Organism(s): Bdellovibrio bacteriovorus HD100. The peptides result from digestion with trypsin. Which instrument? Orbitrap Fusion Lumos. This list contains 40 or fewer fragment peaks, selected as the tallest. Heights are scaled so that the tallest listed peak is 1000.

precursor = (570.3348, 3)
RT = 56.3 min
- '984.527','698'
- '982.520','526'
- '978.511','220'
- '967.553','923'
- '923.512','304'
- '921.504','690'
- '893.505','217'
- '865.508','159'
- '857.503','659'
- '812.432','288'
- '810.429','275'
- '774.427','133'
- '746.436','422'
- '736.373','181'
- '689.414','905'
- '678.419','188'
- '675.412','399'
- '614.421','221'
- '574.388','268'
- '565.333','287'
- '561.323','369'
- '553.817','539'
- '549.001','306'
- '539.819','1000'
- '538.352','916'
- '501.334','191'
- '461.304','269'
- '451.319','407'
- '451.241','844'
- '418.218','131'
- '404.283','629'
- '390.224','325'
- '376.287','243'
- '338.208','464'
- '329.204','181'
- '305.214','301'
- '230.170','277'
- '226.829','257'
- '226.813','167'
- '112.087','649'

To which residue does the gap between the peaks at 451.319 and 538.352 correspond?
Subtraction gives 87.033, which matches the residue mass of serine (S) (87.032).

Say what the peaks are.
451.319 -> y1, 538.352 -> y2, 675.412 -> y3, 338.208 -> y3^2, 565.333 -> b2, 678.419 -> b3, 921.504 -> b5, 329.204 -> y3-18^2, 501.334 -> b2-64, 614.421 -> b3-64, 857.503 -> b5-64, 893.505 -> a5, 549.001 -> prec-64^3, 305.214 -> whole tag

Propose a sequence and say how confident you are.
1) [+304.2071]-M[+15.9949]LIQDIHSK[+304.2071] (0.99)